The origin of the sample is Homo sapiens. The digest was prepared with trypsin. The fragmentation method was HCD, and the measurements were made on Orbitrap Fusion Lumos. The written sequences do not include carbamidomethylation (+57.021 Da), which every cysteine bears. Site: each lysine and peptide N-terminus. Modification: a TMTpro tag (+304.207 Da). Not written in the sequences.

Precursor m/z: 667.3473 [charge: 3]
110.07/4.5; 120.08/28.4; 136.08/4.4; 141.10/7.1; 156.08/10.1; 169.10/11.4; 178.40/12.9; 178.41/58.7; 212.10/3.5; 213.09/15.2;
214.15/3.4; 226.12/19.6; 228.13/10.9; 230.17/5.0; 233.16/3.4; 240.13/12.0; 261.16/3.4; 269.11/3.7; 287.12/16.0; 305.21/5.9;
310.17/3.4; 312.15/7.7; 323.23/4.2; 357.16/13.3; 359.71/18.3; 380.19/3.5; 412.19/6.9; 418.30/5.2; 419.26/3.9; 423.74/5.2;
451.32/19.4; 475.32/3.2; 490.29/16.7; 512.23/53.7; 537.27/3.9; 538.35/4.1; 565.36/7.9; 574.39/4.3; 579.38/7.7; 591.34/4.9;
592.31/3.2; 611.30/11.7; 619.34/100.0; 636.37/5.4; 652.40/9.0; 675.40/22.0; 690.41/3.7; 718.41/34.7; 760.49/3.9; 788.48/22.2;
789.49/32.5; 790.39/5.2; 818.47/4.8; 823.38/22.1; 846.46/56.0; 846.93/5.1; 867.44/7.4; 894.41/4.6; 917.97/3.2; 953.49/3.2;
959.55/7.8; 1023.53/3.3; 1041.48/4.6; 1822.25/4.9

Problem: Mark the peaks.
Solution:
y(1): 156.08
y(2): 287.12
y(4): 512.23
y(5): 611.30
y(7): 823.38
y(7)^2+: 412.19
y(8): 894.41
y(9): 1041.48
b(2): 419.26
b(3): 490.29
b(4): 619.34
b(5): 718.41
b(6): 846.46
b(7): 959.55
y(2)-H2O: 269.11
a(4): 591.34
a(5): 690.41
a(6): 818.47
int. AP-CO: 141.10
int. AP: 169.10
int. PD: 213.09
int. PQ: 226.12
int. VQ: 228.13
int. IF-CO: 233.16
int. IF: 261.16
int. PDV: 312.15
int. PQM: 357.16
int. PDVPQ: 537.27
Imm-H: 110.07
Imm-F: 120.08
whole tag: 305.21

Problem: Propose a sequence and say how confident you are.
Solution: GGAEVQIFAPDVPQMH (confidence 99%)

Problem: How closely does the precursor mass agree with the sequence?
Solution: m/z calculated: 667.3459. Resulting error: +2.1 ppm.